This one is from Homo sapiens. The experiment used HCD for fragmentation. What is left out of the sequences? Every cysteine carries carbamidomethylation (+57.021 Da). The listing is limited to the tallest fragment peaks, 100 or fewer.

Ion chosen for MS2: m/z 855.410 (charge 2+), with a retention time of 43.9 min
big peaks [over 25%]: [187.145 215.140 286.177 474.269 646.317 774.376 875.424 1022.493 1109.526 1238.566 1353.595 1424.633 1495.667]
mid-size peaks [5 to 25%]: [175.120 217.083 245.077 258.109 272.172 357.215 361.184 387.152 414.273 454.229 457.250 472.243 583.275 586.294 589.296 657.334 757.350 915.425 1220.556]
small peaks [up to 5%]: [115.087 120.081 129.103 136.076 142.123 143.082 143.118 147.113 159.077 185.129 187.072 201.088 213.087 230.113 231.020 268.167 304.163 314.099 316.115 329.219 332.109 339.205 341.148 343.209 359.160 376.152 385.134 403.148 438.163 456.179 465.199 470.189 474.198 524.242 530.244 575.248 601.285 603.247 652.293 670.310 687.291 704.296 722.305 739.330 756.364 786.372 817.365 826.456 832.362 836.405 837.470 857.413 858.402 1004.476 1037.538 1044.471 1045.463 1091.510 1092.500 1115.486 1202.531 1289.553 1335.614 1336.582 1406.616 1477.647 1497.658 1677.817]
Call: TIAADESFTQGDLGER
Confidence in the match: firm
Modifications: none | Chemical formula: C71H112N20O29 | Monoisotopic mass: 1708.7904 Da | Intensity explained: 86% | Bond coverage: 14 of 15 | Neutral mass: 1708.805 Da | Order taken from the database: T1-I2
Annotated peaks:
internal AA-CO	115.087
imm F	120.081
internal AA	143.082
internal AD-CO	159.077
y_1+	175.120
internal IA	185.129
internal AD	187.072
a_2+	187.145
b_2+	215.140
internal ES	217.083
internal TQ	230.113
internal DE	245.077
internal AAD	258.109
b_3-H2O+	268.167
b_3+	286.177
y_2+	304.163
internal DES-H2O	314.099
internal ADE	316.115
a_4+	329.219
internal DES	332.109
b_4-H2O+	339.205
b_4+	357.215
y_3+	361.184
internal AADE	387.152
internal ADES	403.148
b_5-H2O+	454.229
internal ESFT	465.199
b_5+	472.243
y_4+	474.269
b_6-H2O+	583.275
y_5+	589.296
b_6+	601.285
y_6+	646.317
b_7-H2O+	670.310
y_14-H2O++	739.330
y_7-H2O+	756.364
y_7-NH3+	757.350
y_7+	774.376
y_8-H2O+	857.413
y_8-NH3+	858.402
y_8+	875.424
y_9-H2O+	1004.476
y_9+	1022.493
y_10-H2O+	1091.510
y_10-NH3+	1092.500
y_10+	1109.526
y_11-H2O+	1220.556
y_11+	1238.566
y_12+	1353.595
y_13+	1424.633
y_14-H2O+	1477.647
y_14+	1495.667